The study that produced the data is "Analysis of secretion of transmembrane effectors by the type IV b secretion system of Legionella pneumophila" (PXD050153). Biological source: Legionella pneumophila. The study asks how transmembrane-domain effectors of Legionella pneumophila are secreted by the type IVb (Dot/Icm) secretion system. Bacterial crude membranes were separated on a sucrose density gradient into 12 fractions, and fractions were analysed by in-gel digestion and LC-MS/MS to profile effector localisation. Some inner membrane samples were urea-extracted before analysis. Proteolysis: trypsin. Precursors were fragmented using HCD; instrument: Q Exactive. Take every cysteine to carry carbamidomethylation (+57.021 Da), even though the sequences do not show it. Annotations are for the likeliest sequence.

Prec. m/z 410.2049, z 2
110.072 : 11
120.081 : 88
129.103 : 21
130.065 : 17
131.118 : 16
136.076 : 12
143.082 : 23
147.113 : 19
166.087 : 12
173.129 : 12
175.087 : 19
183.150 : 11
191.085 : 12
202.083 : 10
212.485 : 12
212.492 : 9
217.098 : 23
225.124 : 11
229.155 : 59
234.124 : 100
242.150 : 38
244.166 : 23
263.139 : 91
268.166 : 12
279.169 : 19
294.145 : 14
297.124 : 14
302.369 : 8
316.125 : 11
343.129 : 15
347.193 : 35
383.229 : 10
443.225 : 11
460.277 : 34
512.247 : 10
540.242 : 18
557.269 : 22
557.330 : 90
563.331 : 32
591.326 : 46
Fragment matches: y1 166.087 | y2 263.139 | b2 242.150 | b4 443.225 | b5 557.269 | b2-17 225.124 | b5-17 540.242 | int(SNN) 316.125 | imm. F 120.081
Peptide candidates:
* LQSNNPF (95%)
Modifications: none
Cleavages seen: 4 of 6
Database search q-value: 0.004
Termini: one end was not made by the enzyme